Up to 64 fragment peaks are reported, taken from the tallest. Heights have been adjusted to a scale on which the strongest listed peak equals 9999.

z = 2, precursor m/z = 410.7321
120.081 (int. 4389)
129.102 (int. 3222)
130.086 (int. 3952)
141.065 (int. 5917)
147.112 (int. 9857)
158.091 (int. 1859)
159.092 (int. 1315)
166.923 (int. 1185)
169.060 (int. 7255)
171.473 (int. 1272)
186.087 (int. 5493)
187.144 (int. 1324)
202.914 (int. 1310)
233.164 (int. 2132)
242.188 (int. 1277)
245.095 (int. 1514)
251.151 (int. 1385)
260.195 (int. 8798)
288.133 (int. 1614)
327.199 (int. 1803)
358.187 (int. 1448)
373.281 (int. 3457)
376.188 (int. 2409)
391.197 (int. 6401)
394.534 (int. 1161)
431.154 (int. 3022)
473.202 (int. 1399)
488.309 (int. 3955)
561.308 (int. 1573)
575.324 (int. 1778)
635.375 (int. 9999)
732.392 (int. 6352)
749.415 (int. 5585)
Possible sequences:
1. ANFDILK - 0.99
Modifications: none | Molecular formula: C38H61N9O11 | Precursor mass error: +0.7 ppm | Backbone bonds with an ion: 6 of 6 | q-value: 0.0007 | Neutral mass: 819.450 Da | Order taken from the database: none
Peaks accounted for:
- y1, 147.112
- y2, 260.195
- y3, 373.281
- y4, 488.309
- y5, 635.375
- y6, 749.415
- b2, 186.087
- y1-H2O, 129.102
- y1-NH3, 130.086
- y2-H2O, 242.188
- y6-NH3, 732.392
- b2-NH3, 169.060
- b4-NH3, 431.154
- a2, 158.091
- FDI internal, 376.188
- imm F, 120.081

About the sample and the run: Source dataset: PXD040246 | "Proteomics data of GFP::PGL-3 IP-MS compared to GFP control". The sample material stems from Caenorhabditis elegans. Conditions of this sample: material: embryos; treatment: heat stress (26 °C); extract: GFP-Trap immunoprecipitation. Enzyme: trypsin. The measurements used Orbitrap Exploris 480 as the mass spectrometer and HCD for fragmentation.